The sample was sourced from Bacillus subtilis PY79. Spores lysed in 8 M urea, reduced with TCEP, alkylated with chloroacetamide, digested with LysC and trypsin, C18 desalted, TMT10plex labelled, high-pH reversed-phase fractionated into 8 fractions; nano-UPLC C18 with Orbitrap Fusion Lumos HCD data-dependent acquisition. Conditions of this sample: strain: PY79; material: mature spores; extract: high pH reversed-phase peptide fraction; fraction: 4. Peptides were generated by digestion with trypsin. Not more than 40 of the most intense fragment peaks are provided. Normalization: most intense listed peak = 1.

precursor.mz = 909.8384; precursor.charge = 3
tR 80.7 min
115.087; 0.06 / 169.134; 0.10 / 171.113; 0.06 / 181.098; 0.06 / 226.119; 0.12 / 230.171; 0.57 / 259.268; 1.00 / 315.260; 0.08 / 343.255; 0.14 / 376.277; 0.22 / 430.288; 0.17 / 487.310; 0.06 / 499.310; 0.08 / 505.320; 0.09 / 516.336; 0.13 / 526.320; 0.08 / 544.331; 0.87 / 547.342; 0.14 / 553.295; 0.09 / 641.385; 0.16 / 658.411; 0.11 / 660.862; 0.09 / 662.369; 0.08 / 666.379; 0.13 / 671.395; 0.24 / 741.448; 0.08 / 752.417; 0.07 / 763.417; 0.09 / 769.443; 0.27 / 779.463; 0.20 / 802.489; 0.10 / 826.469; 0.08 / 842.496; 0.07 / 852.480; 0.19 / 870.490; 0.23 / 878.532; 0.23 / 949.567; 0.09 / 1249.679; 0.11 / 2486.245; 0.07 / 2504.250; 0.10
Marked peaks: 376.277 y_1 +K(tmt), 547.342 y_3 +GN, 662.369 y_4 +N(deam), 763.417 y_5 +T, 553.295 b_3 +(tmt)-HAD, 666.379 b_4 +I, 779.463 b_5 +I, 878.532 b_6 +V, 949.567 b_7 +A, 1249.679 b_10 +GN(deam)Q, 660.862 b_11^2+ +A, 230.171 intact tag
Possible peptides:
  (tmt)-HADIIVAGN(deam)QAYVAVVLTN(deam)GNK(tmt) | 70%
  (tmt)-HADIIVAGNQ(deam)AYVAVVLTN(deam)GNK(tmt) | 25%
Same sequence; the site is what is uncertain.
Species: Bacillus subtilis
Measured neutral mass: 2726.493 Da